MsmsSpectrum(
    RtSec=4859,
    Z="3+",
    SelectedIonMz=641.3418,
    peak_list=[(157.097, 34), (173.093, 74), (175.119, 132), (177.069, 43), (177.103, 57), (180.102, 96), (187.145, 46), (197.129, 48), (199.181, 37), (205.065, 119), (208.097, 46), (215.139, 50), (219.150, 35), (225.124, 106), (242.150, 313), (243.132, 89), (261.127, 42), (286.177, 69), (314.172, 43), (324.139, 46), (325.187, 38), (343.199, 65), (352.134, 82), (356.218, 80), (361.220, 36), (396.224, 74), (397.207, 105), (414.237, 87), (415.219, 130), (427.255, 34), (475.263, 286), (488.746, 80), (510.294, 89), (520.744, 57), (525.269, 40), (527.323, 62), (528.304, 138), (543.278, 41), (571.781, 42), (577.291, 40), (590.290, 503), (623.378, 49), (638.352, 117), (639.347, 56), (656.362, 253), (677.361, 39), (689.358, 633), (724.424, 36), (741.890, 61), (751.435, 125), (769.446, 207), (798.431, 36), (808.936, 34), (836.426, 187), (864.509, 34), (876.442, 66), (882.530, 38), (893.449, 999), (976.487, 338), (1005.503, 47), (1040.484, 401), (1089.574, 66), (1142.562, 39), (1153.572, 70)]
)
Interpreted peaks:
175.119  y1+
361.220  y3+
475.263  y4+
590.290  y5+
689.358  y6+
836.426  y7+
893.449  y8+
1040.484  y9+
520.744  y9++
1153.572  y10+
577.291  y10++
242.150  b2+
343.199  b3+
414.237  b4+
527.323  b5+
656.362  b6+
769.446  b7+
882.530  b8+
976.487  y9-CH4SO+
488.746  y9-CH4SO++
1089.574  y10-CH4SO+
225.124  b2-NH3+
325.187  b3-H2O+
396.224  b4-H2O+
397.207  b4-NH3+
510.294  b5-NH3+
638.352  b6-H2O+
751.435  b7-H2O+
173.093  int. TA
177.069  int. M(ox)G-CO
205.065  int. M(ox)G
215.139  int. IE-CO
243.132  int. IE
261.127  int. IM(ox)
286.177  int. TAI
314.172  int. AIE
352.134  int. M(ox)GF
356.218  int. IEL
415.219  int. TAIE
427.255  int. AIEL
639.347  b6-H2O+ isotope
Peptide: LQTAIELIM(ox)GFVDNSVR (99%)
PTMs: oxidation on M9
Calculated mass: 1920.9979 Da
Precursor mass error: +2.9 ppm
Share of listed intensity explained: 85%
Cleavages seen: 14 of 16
Protein: ATP synthase subunit a (atpB, Q7NA89)
Location: 78-94
Measured neutral mass: 1921.004 Da
Stretches of unproven order: L1-Q2, S15-V16

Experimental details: Organism of origin: Photorhabdus laumondii. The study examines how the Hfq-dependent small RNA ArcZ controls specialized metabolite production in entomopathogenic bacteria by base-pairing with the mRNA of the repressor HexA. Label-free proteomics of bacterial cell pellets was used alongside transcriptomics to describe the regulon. Enzymatic digestion was performed using trypsin. Instrument: Q Exactive.